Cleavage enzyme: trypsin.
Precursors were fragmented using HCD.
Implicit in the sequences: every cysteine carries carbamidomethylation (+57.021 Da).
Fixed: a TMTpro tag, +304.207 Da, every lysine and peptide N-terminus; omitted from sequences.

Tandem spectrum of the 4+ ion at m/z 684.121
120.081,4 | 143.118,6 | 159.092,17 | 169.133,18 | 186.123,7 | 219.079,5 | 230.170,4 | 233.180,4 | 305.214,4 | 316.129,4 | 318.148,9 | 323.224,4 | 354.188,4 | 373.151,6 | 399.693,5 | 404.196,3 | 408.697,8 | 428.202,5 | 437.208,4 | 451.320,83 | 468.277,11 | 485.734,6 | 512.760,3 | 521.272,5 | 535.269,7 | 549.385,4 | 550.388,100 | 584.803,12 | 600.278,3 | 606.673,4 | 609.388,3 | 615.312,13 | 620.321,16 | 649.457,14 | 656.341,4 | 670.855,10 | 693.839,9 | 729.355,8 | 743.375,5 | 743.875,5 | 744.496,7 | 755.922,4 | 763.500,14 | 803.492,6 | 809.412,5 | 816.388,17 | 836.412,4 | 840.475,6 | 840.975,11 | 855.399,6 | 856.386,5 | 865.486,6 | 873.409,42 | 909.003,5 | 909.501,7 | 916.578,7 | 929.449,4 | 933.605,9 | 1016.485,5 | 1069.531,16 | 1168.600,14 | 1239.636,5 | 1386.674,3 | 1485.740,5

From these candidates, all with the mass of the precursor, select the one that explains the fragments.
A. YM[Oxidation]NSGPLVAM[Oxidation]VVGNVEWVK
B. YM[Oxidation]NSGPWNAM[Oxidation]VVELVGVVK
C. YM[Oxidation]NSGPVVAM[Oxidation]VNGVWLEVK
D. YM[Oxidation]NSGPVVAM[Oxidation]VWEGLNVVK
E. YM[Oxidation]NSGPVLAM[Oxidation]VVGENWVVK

Answer: D
Match counts for b and y ions: 7 for A, 8 for B, 12 for C, 15 for D and 9 for E.

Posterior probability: 0.99
Fragment annotation: 159.092 is imm W, 219.079 is AM[Oxidation] internal, 305.214 is whole tag, 316.129 is WE internal, 318.148 is VAM[Oxidation] internal, 373.151 is WEG internal, 451.320 is y1, 468.277 is b1, 550.388 is y2, 615.312 is b2, 649.457 is y3, 729.355 is b3, 763.500 is y4, 809.412 is b5-CH4SO, 816.388 is b4, 855.399 is b5-H2O, 856.386 is b5-NH3, 873.409 is b5, 916.578 is y6-NH3, 933.605 is y6, 1069.531 is b7, 1168.600 is b8, 1239.636 is b9, 1386.674 is b10, 1485.740 is b11